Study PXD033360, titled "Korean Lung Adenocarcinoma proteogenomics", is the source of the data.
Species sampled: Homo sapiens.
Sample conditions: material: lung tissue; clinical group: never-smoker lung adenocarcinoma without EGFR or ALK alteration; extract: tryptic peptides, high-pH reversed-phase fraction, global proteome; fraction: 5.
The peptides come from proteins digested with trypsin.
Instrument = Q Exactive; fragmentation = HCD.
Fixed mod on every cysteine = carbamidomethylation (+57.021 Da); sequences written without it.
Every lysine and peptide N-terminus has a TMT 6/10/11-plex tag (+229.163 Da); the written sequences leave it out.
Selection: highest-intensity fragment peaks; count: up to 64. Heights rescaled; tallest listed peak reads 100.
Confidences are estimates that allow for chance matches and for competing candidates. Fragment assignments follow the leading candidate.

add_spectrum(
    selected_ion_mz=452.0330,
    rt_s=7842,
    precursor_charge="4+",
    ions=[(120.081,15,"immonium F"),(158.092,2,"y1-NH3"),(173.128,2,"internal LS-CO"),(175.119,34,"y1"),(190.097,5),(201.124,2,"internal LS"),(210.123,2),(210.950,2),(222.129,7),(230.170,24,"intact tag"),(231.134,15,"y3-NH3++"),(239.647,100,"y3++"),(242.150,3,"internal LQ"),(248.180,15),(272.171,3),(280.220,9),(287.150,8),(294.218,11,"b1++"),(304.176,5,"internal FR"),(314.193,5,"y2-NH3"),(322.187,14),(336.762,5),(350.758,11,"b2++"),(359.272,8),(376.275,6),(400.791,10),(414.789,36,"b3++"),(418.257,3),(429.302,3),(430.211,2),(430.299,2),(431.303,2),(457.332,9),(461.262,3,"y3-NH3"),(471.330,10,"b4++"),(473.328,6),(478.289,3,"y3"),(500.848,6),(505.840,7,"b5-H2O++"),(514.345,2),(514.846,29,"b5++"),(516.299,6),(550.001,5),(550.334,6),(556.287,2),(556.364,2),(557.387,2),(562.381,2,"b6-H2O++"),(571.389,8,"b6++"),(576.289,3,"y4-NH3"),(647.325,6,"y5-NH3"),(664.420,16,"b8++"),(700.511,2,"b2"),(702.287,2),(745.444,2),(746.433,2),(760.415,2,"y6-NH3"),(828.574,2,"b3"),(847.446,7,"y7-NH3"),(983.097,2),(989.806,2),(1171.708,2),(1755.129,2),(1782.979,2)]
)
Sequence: KLQLSLADFRR 99%
PTMs: only the fixed ones
Elemental formula: C76[13C]8H143N21[15N]2O20
Monoisotopic mass: 1804.1089 Da
Mass error: -3.3 ppm
Backbone bonds with an ion: 8 of 10
Organism: Homo sapiens
Measured neutral mass: 1804.103 Da
Residues the ladder does not order: A7-D8, F9-R10